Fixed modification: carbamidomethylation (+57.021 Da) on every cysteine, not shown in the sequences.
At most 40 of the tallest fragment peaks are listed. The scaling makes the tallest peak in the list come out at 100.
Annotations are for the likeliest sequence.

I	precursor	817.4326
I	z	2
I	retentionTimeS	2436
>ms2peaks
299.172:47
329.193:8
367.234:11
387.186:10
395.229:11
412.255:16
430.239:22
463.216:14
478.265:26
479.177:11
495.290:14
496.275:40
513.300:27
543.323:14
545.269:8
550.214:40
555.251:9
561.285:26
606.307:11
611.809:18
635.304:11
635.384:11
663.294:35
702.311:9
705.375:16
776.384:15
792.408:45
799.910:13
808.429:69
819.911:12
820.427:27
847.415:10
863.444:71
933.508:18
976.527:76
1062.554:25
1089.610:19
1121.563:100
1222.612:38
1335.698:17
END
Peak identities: y5+ (635.384), y9+ (1121.563), y9++ (561.285), y10+ (1222.612), y10++ (611.809), y11+ (1335.698), b3+ (299.172), b4+ (412.255), b5+ (513.300), b4-NH3+ (395.229), b5-H2O+ (495.290), b5-NH3+ (496.275), p-H2O++ (808.429)
Possible peptides:
  QGIITPEMEYIAIR (0.90)
Modifications: none
Calculated monoisotopic mass: 1632.8545 Da
Precursor mass error: -2.4 ppm
Bond coverage: 4 of 13
Residues whose order the peaks leave open: Q1-I3, P6-E9, Y10-R14
Probably co-isolated: LDGTWELNYITGPR/2 at m/z 817.91, with y3+ (329.193), b4+ (387.186), y4+ (430.239), y5+ (543.323), b6+ (702.311), y7+ (820.427), y8+ (933.508), y9+ (1062.554)

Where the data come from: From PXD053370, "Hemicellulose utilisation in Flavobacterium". Taxonomy: Flavobacterium sp. F52. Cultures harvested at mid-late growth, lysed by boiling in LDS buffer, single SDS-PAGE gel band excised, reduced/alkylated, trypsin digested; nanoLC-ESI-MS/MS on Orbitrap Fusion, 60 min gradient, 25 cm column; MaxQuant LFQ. Sample details: strain: DSM2064 (UW101); material: whole cells; medium: minimal A medium with xyloglucan. Enzymatic digestion was performed using trypsin. Spectra were acquired on Orbitrap Fusion.